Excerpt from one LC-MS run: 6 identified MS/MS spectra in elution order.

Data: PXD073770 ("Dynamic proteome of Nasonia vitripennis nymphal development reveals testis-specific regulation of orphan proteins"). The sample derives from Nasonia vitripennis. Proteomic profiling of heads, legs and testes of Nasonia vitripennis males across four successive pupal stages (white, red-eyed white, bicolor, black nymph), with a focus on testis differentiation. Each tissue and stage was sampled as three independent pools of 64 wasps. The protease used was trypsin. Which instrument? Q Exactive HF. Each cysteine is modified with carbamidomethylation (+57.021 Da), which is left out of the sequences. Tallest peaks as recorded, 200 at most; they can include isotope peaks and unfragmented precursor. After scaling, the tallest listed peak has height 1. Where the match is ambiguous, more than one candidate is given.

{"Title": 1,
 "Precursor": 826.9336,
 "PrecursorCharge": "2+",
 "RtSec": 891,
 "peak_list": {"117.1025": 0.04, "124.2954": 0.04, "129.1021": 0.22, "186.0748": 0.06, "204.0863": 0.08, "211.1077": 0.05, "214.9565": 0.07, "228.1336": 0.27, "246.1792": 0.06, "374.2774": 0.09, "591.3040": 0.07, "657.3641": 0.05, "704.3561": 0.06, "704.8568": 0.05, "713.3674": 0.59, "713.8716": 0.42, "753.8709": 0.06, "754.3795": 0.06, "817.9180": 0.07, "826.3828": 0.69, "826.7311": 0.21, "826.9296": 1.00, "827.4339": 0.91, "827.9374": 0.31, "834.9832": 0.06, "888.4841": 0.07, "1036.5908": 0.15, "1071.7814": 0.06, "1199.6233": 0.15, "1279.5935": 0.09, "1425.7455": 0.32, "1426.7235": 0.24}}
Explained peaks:
ion	m/z
y2 +VK	246.1792
y3 +K	374.2774
y7	888.4841
y10 +PVD	1199.6233
y12 +PE	1425.7455
y12++	713.3674
b2 +VQ	228.1336
b11	1279.5935
b12++ +K	704.3561
b13++ +V	753.8709
y1-H2O	129.1021
y10-H2O++	591.3040
b2-NH3	211.1077
prec-H2O++	817.9180
prec++	826.9296
b12++ iso1	704.8568
y12++ iso1	713.8716
b13++ iso1	754.3795
prec++ iso1	827.4339
prec++ iso2	827.9374
Plausible peptides: {"VQPEPVDRNEDKVK": "90%"}
Modifications: none
Mass error: -0.2 ppm
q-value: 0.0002

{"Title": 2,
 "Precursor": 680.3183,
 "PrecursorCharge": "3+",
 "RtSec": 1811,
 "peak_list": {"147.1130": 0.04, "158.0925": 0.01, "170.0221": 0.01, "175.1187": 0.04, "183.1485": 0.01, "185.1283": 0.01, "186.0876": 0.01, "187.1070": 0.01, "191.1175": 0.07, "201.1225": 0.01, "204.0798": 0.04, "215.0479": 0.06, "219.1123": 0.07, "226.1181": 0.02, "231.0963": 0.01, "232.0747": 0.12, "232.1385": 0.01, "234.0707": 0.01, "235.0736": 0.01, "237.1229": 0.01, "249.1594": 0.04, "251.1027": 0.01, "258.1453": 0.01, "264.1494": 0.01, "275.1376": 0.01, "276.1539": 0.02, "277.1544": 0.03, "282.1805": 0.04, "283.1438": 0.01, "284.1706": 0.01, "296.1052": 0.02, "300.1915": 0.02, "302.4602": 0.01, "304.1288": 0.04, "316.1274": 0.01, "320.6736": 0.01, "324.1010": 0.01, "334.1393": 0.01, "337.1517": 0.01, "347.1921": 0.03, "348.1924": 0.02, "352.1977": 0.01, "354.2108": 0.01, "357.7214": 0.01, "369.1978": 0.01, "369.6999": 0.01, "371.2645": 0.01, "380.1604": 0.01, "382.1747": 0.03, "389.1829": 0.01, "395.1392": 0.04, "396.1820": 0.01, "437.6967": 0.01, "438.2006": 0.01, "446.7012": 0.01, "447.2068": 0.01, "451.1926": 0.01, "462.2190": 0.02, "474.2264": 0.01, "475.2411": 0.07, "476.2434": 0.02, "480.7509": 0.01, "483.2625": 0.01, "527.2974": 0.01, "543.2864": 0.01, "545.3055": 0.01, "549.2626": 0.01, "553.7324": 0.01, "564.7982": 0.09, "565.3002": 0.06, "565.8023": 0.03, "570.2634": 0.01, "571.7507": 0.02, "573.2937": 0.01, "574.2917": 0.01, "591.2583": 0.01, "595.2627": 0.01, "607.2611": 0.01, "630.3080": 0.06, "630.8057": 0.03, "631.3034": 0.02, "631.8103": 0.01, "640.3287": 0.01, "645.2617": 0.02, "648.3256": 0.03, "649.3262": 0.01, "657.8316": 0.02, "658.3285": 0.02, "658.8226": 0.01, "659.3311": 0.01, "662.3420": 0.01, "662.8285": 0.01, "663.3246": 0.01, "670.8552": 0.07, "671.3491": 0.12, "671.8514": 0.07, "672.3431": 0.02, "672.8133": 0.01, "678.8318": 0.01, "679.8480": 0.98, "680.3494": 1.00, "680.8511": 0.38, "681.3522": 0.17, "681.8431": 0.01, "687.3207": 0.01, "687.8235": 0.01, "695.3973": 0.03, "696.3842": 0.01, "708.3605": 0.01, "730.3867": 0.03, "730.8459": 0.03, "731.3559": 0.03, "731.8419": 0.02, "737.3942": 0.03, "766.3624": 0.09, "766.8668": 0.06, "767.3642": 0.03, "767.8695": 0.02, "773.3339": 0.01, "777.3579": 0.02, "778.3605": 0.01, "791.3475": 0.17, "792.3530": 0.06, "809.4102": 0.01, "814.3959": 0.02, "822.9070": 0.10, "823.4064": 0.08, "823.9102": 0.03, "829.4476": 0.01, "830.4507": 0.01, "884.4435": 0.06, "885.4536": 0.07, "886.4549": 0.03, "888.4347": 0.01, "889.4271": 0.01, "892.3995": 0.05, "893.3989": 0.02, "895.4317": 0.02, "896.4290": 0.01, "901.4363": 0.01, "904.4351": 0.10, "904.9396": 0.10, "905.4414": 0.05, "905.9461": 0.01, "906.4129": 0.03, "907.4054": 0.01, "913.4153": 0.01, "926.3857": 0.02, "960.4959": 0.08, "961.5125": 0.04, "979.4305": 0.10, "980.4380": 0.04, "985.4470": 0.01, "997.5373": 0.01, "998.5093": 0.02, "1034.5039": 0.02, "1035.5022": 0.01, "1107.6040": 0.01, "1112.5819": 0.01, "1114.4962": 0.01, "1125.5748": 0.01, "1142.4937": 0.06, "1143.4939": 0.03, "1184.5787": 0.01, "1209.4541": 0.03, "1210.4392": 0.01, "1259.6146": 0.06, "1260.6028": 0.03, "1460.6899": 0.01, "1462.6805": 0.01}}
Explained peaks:
ion	m/z
y1 +K	147.1130
y2 +E	276.1539
y3 +A	347.1921
y4 +D	462.2190
y6 +SV	648.3256
y7 +E	777.3579
y7++	389.1829
y8 +E	906.4129
y9 +K	1034.5039
y11 +PQ	1259.6146
y11++	630.3080
y12++ +N	687.3207
y13 +S	1460.6899
y13++	730.8459
y14++ +A	766.3624
y15++ +L	822.9070
y16++ +Y	904.4351
b2 +AC	232.0747
b3 +Y	395.1392
y2-H2O	258.1453
y5-H2O	543.2864
y15-NH3++	814.3959
y16-H2O++	895.4317
a2	204.0798
int. YLA	348.1924
int. PQK	354.2108
y11++ iso1	630.8057
y11++ iso2	631.3034
y11++ iso3	631.8103
y6 iso1	649.3262
y12++ iso1	687.8235
y14++ iso1	766.8668
y14++ iso2	767.3642
y14++ iso3	767.8695
y7 iso1	778.3605
y15++ iso1	823.4064
y15++ iso2	823.9102
y16++ iso1	904.9396
y16++ iso2	905.4414
y16++ iso3	905.9461
y9 iso1	1035.5022
Plausible peptides: {"ACYLASNPQKEESVDAEK": "99%"}
Modifications: only the fixed ones
Mass error: +0.9 ppm
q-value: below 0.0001
Another precursor seems to contribute: AFYSTPSCYHK, 2+, precursor 680.80. Ions: b2 219.1123, y2 284.1706, b3 382.1747, y4 607.2611, y6 791.3475, y7 892.3995, y8 979.4305, y9 1142.4937

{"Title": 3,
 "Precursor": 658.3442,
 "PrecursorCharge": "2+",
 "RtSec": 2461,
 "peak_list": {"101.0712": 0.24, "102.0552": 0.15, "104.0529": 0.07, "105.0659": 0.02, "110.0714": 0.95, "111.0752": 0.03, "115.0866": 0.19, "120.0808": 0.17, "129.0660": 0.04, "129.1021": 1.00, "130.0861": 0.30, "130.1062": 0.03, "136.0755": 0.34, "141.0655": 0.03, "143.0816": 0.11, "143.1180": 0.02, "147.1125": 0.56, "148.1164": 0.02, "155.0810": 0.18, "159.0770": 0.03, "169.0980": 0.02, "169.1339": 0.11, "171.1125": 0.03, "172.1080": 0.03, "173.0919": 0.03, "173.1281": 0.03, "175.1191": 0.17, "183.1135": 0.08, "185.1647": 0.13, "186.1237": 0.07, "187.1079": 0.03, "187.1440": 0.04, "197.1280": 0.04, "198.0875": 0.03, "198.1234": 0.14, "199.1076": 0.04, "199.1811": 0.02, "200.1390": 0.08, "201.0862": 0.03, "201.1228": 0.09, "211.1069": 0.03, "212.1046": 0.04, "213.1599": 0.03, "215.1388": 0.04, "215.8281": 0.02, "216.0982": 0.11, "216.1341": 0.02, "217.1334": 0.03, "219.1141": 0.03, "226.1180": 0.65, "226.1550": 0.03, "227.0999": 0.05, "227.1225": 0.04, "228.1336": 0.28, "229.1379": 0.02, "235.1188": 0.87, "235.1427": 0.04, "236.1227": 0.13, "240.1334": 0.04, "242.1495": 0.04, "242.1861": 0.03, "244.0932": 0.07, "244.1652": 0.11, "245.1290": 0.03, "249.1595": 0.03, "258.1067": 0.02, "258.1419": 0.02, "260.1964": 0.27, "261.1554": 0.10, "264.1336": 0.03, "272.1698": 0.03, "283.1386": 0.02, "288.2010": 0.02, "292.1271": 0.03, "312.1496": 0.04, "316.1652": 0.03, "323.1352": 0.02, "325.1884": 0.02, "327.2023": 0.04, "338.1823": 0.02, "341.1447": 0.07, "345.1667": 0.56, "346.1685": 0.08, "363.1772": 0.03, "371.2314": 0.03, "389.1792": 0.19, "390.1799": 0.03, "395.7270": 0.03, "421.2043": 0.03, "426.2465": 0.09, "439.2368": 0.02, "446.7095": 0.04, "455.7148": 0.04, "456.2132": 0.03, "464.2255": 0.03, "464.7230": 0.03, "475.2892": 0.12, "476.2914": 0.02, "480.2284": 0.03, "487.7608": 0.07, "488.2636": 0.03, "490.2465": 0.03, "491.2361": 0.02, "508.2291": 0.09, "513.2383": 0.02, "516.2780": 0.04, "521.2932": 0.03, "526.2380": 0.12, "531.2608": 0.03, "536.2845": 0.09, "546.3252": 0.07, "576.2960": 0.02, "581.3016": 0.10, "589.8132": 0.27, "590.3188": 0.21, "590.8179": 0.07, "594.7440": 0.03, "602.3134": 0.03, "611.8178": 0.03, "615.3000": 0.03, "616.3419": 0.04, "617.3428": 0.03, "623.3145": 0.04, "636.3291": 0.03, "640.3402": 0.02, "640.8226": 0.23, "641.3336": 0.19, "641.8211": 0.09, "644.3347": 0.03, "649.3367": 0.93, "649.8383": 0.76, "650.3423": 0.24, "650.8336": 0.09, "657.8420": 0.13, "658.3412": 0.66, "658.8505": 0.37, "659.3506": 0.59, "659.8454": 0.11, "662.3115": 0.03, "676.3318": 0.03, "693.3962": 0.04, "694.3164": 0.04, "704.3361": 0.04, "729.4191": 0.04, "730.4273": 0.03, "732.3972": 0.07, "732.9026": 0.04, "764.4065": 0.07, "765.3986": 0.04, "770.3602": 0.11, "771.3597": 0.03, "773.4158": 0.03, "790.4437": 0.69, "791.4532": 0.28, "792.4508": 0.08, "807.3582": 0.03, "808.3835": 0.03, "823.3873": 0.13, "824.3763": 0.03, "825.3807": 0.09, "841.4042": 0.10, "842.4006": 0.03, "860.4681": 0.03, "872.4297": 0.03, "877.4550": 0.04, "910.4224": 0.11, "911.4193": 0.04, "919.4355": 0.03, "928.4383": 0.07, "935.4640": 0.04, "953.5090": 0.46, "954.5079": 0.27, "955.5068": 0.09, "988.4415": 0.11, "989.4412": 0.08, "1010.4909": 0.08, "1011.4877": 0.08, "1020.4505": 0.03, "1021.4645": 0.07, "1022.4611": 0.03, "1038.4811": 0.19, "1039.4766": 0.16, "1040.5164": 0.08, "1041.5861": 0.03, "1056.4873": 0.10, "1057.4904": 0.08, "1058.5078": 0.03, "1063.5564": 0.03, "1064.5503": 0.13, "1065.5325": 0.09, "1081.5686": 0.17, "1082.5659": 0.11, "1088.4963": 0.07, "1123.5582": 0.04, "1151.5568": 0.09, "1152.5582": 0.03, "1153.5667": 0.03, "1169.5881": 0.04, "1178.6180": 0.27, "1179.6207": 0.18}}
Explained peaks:
ion	m/z
y1 +K	147.1125
y2 +L	260.1964
y4 +SQ	475.2892
y5 +A	546.3252
y6 +F	693.3962
y7 +P	790.4437
y7++	395.7270
y8 +Y	953.5090
y9 +Q	1081.5686
y10 +P	1178.6180
y10++	589.8132
b2 +HP	235.1188
b3 +Q	363.1772
b4 +Y	526.2380
b5++ +P	312.1496
b6 +F	770.3602
b7 +A	841.4042
b7++	421.2043
b8 +S	928.4383
b8++	464.7230
b9 +Q	1056.4873
y1-H2O	129.1021
y1-NH3	130.0861
y2-H2O	242.1861
y3-NH3	371.2314
y7-NH3	773.4158
y9-H2O	1063.5564
y9-NH3	1064.5503
y10-NH3++	581.3016
b3-H2O	345.1667
b4-H2O	508.2291
b7-H2O	823.3873
b7-NH3	824.3763
b8-H2O	910.4224
b8-H2O++	455.7148
b9-H2O	1038.4811
b10-H2O	1151.5568
prec-H2O++	649.3367
prec++	658.3412
int. AS-H2O	141.0655
int. AS	159.0770
int. SQ-H2O	198.0875
int. PQ-CO	198.1234
int. SQ	216.0982
int. PF-CO	217.1334
int. FA	219.1141
int. PQ	226.1180
int. QL	242.1495
int. PF	245.1290
int. QY-CO	264.1336
int. QY	292.1271
int. PFA	316.1652
int. PQY	389.1792
int. PQYPFA	704.3361
Imm-Q	101.0712
Imm-H	110.0714
Imm-F	120.0808
Imm-Y	136.0755
Imm-H iso1	111.0752
y1-H2O iso1	130.1062
y1 iso1	148.1164
int. PQ iso1	227.1225
b2 iso1	236.1227
b3-H2O iso1	346.1685
int. PQY iso1	390.1799
b8-H2O++ iso1	456.2132
y4 iso1	476.2914
y10++ iso1	590.3188
y10++ iso2	590.8179
prec-H2O++ iso1	649.8383
prec-H2O++ iso2	650.3423
b6 iso1	771.3597
y7 iso1	791.4532
y7 iso2	792.4508
b7 iso1	842.4006
b8-H2O iso1	911.4193
y8 iso1	954.5079
y8 iso2	955.5068
b9-H2O iso1	1039.4766
b9 iso1	1057.4904
y9 iso1	1082.5659
b10-H2O iso1	1152.5582
b10-H2O iso2	1153.5667
y10 iso1	1179.6207
Plausible peptides: {"HPQYPFASQLK": "99%"}
Modifications: none
Mass error: +1.3 ppm
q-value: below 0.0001

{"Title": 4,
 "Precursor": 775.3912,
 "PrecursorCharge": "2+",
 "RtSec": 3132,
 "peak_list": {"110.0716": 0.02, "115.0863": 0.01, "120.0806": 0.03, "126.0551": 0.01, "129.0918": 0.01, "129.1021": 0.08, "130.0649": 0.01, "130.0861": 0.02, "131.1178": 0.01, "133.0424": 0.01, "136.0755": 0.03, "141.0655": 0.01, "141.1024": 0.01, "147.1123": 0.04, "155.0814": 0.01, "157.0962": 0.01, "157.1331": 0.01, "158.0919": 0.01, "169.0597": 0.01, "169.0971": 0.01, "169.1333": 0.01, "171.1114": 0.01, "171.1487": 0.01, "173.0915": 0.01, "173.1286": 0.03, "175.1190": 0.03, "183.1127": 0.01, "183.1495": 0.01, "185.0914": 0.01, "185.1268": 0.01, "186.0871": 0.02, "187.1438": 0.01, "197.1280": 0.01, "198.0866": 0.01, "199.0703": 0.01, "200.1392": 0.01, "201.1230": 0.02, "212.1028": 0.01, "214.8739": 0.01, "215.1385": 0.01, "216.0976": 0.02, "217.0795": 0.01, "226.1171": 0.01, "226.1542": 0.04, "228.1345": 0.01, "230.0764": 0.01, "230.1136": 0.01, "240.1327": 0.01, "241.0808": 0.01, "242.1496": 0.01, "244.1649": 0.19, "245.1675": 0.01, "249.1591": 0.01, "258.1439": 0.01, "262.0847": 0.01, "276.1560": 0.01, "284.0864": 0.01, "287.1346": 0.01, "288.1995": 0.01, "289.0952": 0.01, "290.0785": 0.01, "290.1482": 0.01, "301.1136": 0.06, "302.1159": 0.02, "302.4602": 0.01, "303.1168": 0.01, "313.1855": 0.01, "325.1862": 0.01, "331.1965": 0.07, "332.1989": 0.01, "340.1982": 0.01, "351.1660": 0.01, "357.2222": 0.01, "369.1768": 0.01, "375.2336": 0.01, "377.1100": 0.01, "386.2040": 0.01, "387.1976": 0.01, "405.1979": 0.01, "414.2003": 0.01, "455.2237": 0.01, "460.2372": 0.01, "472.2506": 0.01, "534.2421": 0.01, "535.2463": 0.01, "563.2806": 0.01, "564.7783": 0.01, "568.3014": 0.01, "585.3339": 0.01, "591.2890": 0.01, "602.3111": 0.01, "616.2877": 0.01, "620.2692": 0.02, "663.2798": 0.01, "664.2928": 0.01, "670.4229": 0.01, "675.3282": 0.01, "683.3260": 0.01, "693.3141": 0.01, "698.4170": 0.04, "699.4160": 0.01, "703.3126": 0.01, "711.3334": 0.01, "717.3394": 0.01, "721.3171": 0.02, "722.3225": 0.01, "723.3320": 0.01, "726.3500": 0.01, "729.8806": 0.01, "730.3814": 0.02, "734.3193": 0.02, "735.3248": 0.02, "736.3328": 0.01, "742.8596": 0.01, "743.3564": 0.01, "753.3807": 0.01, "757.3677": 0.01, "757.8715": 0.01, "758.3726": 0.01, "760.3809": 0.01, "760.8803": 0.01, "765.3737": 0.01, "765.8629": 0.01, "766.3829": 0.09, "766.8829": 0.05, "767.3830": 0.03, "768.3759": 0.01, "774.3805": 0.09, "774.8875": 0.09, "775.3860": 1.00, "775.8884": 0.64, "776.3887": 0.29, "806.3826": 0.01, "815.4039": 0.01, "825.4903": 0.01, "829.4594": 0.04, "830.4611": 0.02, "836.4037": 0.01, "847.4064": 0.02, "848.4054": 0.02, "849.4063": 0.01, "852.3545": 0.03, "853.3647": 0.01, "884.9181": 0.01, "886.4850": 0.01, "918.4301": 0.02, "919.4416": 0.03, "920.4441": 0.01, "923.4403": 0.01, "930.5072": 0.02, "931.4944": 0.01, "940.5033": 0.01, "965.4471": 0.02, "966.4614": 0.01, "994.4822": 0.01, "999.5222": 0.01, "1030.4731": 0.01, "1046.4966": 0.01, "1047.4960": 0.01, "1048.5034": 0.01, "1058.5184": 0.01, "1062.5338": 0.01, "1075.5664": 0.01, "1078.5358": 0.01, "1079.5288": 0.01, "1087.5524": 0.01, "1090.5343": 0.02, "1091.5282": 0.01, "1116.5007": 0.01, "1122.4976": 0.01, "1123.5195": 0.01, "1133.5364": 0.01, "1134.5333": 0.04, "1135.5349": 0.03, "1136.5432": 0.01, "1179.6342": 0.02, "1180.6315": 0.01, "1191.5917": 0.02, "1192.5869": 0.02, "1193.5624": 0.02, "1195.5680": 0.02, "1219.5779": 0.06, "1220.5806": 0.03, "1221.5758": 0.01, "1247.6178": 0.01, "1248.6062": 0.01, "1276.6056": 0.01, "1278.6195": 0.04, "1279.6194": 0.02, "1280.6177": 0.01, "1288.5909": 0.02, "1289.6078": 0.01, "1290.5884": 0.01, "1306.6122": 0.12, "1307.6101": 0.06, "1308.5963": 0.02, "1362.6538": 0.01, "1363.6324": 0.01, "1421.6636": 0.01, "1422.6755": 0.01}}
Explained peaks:
ion	m/z
y1 +K	147.1123
y2 +P	244.1649
y3 +S	331.1965
y4 +E	460.2372
y5 +C	620.2692
y6 +T	721.3171
y7 +M	852.3545
y8 +I	965.4471
y11++ +RDI	675.3282
b2 +SI	201.1230
b3 +R	357.2222
b4 +D	472.2506
b5 +I	585.3339
b6 +I	698.4170
b7 +M	829.4594
b8 +T	930.5072
b9 +C	1090.5343
b10 +E	1219.5779
b11 +S	1306.6122
y1-H2O	129.1021
y1-NH3	130.0861
y2-H2O	226.1542
y3-H2O	313.1855
y6-H2O	703.3126
b2-H2O	183.1127
b3-NH3	340.1982
b4-NH3	455.2237
b11-H2O	1288.5909
a2	173.1286
a6	670.4229
a9	1062.5338
a11	1278.6195
prec-H2O++	766.3829
prec++	775.3860
int. SP-CO	157.0962
int. SP	185.0914
int. ES-H2O	199.0703
int. ES	217.0795
int. TC	262.0847
int. CE	290.0785
int. CES	377.1100
Imm-C(cam)	133.0424
y2 iso1	245.1675
y3 iso1	332.1989
b6 iso1	699.4160
y6 iso1	722.3225
y6 iso2	723.3320
prec-H2O++ iso1	766.8829
prec-H2O++ iso2	767.3830
prec++ iso1	775.8884
prec++ iso2	776.3887
b7 iso1	830.4611
y7 iso1	853.3647
b9 iso1	1091.5282
b10 iso1	1220.5806
b10 iso2	1221.5758
a11 iso1	1279.6194
a11 iso2	1280.6177
b11 iso1	1307.6101
Plausible peptides: {"SIRDIIMTCESPK": "99%"}
Modifications: only the fixed ones
Mass error: +2.5 ppm
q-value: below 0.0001
Another precursor seems to contribute: ANDLSQALAEEEEK, 2+, precursor 773.87. Ions: b2 186.0871, y2 276.1560, b3 301.1136, y3 405.1979, b4 414.2003, y4 534.2421, y5 663.2798, y6 734.3193, y7 847.4064, y9 1046.4966, y10 1133.5364

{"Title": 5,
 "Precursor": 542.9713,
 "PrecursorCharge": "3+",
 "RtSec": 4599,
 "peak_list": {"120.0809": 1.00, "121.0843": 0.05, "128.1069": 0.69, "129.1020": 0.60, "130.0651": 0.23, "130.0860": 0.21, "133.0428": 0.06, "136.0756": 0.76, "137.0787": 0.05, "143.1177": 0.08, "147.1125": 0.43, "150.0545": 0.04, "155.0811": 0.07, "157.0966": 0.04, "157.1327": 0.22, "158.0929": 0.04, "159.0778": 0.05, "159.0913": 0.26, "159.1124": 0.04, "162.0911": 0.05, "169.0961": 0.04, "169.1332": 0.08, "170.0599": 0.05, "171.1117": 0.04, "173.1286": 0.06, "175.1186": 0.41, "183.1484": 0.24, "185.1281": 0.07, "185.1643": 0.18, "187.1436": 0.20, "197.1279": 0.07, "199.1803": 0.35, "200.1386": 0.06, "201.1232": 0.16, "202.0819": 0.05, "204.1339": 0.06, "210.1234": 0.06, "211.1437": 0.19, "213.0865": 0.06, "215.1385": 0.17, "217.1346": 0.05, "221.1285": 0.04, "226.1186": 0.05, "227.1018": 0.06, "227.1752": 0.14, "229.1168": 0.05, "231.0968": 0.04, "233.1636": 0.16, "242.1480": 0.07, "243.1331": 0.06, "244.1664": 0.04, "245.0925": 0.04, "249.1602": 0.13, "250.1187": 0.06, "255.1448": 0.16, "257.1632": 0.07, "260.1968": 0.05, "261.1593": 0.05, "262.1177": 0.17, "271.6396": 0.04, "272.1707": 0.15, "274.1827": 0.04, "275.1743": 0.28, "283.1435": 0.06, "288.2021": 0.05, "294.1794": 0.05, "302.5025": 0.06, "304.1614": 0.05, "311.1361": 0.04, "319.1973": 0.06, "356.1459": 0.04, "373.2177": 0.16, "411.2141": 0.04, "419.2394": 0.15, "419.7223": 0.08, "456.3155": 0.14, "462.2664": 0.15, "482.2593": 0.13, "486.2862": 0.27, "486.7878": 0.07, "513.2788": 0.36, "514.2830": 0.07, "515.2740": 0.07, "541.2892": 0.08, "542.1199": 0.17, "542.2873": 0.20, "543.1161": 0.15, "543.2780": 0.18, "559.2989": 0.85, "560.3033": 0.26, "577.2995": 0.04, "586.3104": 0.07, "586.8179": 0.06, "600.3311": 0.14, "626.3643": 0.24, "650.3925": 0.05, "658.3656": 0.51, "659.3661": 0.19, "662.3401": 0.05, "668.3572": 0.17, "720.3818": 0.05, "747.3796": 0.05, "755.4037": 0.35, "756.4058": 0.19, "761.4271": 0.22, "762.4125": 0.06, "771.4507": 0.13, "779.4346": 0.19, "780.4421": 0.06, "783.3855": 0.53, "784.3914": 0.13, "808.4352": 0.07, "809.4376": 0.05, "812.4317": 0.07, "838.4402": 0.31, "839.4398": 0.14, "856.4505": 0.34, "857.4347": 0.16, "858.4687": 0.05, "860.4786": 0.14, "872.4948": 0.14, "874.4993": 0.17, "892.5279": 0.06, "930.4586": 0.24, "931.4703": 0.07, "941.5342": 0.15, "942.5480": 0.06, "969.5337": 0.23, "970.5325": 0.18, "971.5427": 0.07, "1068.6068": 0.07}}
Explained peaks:
ion	m/z
y1 +R	175.1186
y2 +P	272.1707
y3 +T	373.2177
y4 +W	559.2989
y5 +V	658.3656
y6 +L	771.4507
y7 +T	872.4948
b4	513.2788
b5 +L	626.3643
b6 +E	755.4037
b7 +T	856.4505
b8 +L	969.5337
b9 +V	1068.6068
y1-NH3	158.0929
y2-NH3	255.1448
y4-H2O	541.2892
y4-NH3++	271.6396
b7-H2O	838.4402
b7-H2O++	419.7223
a8	941.5342
Imm-W	159.0913
b4 iso1	514.2830
y4 iso1	560.3033
y5 iso1	659.3661
b6 iso1	756.4058
b7-H2O iso1	839.4398
b8 iso1	970.5325
b8 iso2	971.5427
Plausible peptides: {"RLQDLETLVWTPR": "99%"}
Modifications: none
Mass error: +1.9 ppm
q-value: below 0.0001

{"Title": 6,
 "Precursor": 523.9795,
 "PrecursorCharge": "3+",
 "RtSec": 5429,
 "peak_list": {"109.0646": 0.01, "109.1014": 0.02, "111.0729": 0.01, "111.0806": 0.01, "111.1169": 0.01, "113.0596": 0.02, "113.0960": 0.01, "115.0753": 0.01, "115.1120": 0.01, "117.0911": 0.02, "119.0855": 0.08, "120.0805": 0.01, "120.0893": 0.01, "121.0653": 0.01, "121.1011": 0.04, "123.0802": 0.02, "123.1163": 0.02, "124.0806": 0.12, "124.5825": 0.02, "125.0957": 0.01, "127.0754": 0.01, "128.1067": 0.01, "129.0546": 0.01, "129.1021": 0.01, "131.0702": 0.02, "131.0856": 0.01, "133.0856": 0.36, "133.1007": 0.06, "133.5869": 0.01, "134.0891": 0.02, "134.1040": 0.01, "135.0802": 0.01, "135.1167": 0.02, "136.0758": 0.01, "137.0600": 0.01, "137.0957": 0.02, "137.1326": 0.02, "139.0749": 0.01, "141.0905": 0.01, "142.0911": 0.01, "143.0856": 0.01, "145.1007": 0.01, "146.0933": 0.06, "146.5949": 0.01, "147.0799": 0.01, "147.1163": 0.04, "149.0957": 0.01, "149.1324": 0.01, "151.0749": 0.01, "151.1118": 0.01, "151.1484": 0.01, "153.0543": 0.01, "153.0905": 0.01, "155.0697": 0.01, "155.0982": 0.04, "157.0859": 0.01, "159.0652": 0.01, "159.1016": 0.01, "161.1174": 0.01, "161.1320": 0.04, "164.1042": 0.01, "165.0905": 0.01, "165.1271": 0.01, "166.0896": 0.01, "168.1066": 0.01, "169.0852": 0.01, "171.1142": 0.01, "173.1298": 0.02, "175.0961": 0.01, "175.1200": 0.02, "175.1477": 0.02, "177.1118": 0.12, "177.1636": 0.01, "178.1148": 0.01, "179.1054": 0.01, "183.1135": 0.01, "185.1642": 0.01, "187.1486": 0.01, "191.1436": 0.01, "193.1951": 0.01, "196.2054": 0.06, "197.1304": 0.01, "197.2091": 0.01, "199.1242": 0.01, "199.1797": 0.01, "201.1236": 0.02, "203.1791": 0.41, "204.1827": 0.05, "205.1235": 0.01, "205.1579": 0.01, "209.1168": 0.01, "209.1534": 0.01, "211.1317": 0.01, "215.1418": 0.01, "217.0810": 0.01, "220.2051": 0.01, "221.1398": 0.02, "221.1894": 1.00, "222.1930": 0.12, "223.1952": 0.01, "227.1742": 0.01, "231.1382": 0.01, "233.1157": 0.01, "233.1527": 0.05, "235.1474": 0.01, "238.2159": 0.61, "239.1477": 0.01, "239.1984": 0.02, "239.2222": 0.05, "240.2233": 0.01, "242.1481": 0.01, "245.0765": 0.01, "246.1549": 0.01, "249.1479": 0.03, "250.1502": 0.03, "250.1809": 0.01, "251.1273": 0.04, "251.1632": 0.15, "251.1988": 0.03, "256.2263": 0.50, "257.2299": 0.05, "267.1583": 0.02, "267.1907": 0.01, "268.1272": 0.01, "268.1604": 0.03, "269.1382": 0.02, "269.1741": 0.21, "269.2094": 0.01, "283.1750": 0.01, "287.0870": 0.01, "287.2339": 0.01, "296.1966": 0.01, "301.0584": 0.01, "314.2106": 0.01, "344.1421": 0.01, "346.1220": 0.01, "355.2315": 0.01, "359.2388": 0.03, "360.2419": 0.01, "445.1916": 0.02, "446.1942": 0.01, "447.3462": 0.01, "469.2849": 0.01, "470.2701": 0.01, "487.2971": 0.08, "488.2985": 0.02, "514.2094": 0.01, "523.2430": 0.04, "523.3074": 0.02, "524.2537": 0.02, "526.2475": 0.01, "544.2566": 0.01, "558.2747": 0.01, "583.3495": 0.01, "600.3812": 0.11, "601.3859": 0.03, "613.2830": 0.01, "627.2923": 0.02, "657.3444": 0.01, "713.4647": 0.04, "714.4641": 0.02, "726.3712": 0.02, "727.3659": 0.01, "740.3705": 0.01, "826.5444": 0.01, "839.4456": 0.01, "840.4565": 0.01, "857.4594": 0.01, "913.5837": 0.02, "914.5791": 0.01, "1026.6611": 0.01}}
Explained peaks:
ion	m/z
y1 +R	175.1200
y2 +A	246.1549
y3 +L	359.2388
y4 +Q	487.2971
y5 +L	600.3812
y6 +L	713.4647
y7 +L	826.5444
y8 +S	913.5837
y9 +L	1026.6611
b2 +VT	201.1236
b4 +DE	445.1916
b5 +V	544.2566
b6 +L	657.3444
b8 +SL	857.4594
y4-H2O	469.2849
y4-NH3	470.2701
y5-NH3	583.3495
b2-H2O	183.1135
b5-H2O	526.2475
b7-H2O	726.3712
b8-H2O	839.4456
a2	173.1298
y3 iso1	360.2419
b4 iso1	446.1942
y4 iso1	488.2985
y5 iso1	601.3859
y6 iso1	714.4641
b8-H2O iso1	840.4565
y8 iso1	914.5791
Plausible peptides: {"VTDEVLSLLLQLAR": "90%"}
Modifications: none
Mass error: +1.9 ppm
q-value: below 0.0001